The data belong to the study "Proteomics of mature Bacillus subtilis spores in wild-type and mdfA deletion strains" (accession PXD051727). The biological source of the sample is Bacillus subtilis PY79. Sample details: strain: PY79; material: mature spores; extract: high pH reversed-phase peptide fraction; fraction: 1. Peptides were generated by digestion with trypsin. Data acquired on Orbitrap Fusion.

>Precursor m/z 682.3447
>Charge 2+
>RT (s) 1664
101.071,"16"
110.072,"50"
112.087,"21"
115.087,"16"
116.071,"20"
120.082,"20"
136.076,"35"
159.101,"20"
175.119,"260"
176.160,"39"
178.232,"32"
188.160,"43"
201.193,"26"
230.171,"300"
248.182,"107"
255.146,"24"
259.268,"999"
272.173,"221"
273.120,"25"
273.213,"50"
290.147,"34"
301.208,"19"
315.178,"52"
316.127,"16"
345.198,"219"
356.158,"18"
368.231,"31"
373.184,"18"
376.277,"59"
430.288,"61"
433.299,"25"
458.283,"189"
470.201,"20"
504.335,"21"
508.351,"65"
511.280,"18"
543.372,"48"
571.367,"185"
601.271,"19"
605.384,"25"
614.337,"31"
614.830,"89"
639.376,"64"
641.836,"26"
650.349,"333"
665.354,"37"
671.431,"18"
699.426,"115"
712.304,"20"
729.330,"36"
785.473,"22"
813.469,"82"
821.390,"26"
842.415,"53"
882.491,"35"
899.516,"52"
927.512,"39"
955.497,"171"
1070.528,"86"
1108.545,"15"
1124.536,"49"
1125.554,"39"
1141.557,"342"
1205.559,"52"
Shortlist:
1) (+229.16)-DLIQNNM(+15.99)DR, secure
Monoisotopic mass: 1362.6765 Da
Error: -1.2 ppm
Explained intensity: 44%
Bond coverage: 8 of 8
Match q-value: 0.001
Protein match: Putative tRNA (cytidine(34)-2'-O)-methyltransferase (cspR, O31590)
Residues: 116-124
Organism: Bacillus subtilis
Measured neutral mass: 1362.675 Da
Stretches of unproven order: none
Peak annotations:
650.349  p-CH4SO^2
230.171  intact tag
175.119  y1
345.198  b1
458.283  b2
571.367  b3
955.497  y8-CH4SO
699.426  b4
813.469  b5
430.288  a2
842.415  y7-CH4SO
899.516  a6
543.372  a3
927.512  b6
729.330  y6-CH4SO
290.147  y2
273.120  y2-NH3
785.473  a5
112.087  imm. R-NH3
601.271  y5-CH4SO
373.184  y3-CH4SO
671.431  a4
101.071  imm. Q